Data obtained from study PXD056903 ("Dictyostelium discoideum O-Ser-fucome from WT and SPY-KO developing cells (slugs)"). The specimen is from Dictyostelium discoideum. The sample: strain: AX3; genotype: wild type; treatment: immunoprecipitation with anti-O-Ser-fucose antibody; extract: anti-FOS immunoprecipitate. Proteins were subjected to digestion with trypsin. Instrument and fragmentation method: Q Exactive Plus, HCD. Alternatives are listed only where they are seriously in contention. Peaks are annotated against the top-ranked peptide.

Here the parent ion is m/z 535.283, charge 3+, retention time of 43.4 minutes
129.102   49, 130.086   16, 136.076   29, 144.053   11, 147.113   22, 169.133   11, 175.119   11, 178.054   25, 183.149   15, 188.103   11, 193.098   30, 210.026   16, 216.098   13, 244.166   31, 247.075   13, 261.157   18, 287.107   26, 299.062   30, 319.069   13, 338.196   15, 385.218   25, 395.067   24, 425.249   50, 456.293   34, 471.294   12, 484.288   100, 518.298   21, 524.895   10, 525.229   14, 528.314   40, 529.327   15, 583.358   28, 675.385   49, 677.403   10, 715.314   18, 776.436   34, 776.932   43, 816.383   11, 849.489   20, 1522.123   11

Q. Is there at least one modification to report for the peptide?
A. The answer is no.

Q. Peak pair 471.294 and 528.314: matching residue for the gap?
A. Spacing 57.020 -> glycine (G), residue mass 57.021.

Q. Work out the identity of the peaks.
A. y1-H2O (129.102); y6 (675.385); y5 (528.314); y1 (147.113); y2 (261.157); y1-NH3 (130.086); y6++ (338.196); b2 (216.098); y4 (471.294); b8 (816.383); a2 (188.103)

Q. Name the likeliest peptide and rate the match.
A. NTIGSVDEIFGPINK [99%]

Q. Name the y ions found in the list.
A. y1, y2, y4, y5 and y6.

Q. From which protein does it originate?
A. Probable H/ACA ribonucleoprotein complex subunit 1 (gar1, Q54XE6), residues 99 to 113.

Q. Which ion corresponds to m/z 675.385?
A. m/z 675.385 corresponds to y6, i.e. the last 6 residues (FGPINK), charge 1+.

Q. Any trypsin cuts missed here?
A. No site was missed.